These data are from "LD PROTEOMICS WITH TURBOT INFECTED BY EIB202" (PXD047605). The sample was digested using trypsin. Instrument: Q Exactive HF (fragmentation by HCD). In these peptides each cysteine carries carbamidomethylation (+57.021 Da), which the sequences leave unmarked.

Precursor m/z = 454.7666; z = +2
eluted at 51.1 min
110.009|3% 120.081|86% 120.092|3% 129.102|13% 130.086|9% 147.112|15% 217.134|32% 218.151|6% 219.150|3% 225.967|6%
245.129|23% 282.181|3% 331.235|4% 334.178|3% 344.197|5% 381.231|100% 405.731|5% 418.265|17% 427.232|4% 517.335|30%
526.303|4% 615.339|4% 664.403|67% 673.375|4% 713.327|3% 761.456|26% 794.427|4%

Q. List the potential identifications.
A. FPFVSLAK
ID confidence: secure
Competing matches: n/a

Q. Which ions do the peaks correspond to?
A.
m/z 120.081: imm F
m/z 129.102: y1-H2O
m/z 130.086: y1-NH3
m/z 147.112: y1
m/z 217.134: a2
m/z 218.151: y2
m/z 245.129: b2
m/z 331.235: y3
m/z 334.178: internal FVS
m/z 344.197: internal PFV
m/z 381.231: y7++
m/z 418.265: y4
m/z 517.335: y5
m/z 664.403: y6
m/z 673.375: b6-H2O
m/z 761.456: y7

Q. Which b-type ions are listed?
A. b2.

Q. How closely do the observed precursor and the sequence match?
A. Referenced to the computed m/z of 454.7656, the error is +2.1 ppm.